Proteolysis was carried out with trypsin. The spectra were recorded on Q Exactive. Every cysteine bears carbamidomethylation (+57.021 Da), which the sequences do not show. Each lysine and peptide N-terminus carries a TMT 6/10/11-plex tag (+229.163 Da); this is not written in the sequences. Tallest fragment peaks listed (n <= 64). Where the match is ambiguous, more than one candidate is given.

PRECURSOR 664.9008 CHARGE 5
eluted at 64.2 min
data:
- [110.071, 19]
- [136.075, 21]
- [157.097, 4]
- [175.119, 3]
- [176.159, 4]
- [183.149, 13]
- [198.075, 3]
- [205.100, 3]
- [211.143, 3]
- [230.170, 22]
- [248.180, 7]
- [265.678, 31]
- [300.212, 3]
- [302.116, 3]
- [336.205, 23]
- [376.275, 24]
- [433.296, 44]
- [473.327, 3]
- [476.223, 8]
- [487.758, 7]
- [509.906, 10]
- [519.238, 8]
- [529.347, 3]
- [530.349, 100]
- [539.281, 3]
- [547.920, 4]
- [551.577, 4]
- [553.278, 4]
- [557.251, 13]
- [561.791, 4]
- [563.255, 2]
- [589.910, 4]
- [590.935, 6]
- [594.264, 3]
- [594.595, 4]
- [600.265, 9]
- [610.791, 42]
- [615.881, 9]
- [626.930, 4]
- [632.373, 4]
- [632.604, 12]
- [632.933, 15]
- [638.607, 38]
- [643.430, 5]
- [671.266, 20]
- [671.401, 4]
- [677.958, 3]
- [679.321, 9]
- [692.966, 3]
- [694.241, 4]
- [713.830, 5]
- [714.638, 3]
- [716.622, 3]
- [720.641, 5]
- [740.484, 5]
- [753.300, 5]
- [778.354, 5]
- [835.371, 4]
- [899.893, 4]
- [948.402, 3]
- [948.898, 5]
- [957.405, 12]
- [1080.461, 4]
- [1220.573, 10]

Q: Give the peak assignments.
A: {"376.275": "y1", "433.296": "y2", "530.349": "y3", "265.678": "y3++", "643.430": "y4", "740.484": "y5", "671.401": "b4", "336.205": "b4++", "487.758": "b7++", "553.278": "b8++", "1220.573": "b9", "610.791": "b9++", "679.321": "b10++", "589.910": "b13+++", "671.266": "b15+++", "713.830": "b11-H3PO4++", "778.354": "b12-H3PO4++", "835.371": "b13-H3PO4++", "899.893": "b14-H3PO4++", "957.405": "b15-H3PO4++", "183.149": "int. PL-CO", "211.143": "int. PL", "110.071": "immonium H", "136.075": "immonium Y", "230.170": "intact tag"}

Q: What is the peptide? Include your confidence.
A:
1. GRLDSSEMDHS(+79.97)ENEDYTMSSPLPGK 99%